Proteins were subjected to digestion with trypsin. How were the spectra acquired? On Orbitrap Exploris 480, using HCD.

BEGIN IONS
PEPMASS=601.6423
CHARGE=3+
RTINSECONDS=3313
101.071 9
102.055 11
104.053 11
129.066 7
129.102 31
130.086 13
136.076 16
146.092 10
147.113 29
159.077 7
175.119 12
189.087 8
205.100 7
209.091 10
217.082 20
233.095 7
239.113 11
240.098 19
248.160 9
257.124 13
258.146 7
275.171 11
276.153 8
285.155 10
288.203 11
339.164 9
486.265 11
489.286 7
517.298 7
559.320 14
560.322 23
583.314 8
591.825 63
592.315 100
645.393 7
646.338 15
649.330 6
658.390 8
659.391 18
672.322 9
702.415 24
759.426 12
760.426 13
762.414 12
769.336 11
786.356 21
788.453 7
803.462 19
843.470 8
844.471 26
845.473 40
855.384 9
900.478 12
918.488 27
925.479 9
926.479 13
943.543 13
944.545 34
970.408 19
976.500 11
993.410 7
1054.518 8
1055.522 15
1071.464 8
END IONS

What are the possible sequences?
{"GEKVEENVDTGANLVTK": "confident"}

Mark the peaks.
129.102 y1-H2O, 147.113 y1, 918.488 y9, 702.415 y7, 786.356 b7, 803.462 y8, 130.086 y1-NH3, 900.478 y9-H2O, 102.055 immonium E, 769.336 b7-NH3, 672.322 b6, 248.160 y2, 159.077 a2, 645.393 y6
Likely also present: QPSEIELEGAK/2 at m/z 600.81, with 275.171 y3, 517.298 y5, 646.338 y6, 759.426 y7